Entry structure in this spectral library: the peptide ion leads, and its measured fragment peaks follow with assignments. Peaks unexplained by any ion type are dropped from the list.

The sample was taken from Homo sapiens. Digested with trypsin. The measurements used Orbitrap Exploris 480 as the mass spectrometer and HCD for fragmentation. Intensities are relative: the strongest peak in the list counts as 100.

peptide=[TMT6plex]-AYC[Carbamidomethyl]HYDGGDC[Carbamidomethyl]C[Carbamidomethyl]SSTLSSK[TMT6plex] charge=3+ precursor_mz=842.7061
110.071	25	imm H
136.075	16	imm Y
230.171	44	intact tag
376.276	23	y1
381.183	29	b4^2+
463.308	42	y2
520.228	36	b6^2+
548.745	20	b7^2+
550.341	100	y3
624.303	44	b3
634.763	45	b9^2+
663.424	38	y4
733.366	17	a4
761.360	49	b4
764.471	25	y5
851.505	27	y6
938.543	17	y7
Chance of being right: 99%

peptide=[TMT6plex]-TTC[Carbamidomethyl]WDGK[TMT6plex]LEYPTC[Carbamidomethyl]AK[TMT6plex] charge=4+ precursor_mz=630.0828
133.043	21	imm C(cam)
136.076	60	imm Y
159.091	37	imm W
230.170	100	intact tag
376.275	72	y1
432.267	12	b2
447.312	60	y2
530.311	14	internal-DGK[TMT6plex]
592.296	40	b3
607.344	67	y3
654.344	51	b7^2+
654.844	54	b7^2+ isotope
657.415	17	internal-GK[TMT6plex]LE
708.393	28	y4
710.890	19	b8^2+
711.389	29	b8^2+ isotope
775.408	49	b9^2+
775.910	82	b9^2+ isotope
787.428	14	y5-H2O
805.444	23	y5
893.403	15	b5
Chance of being right: 99%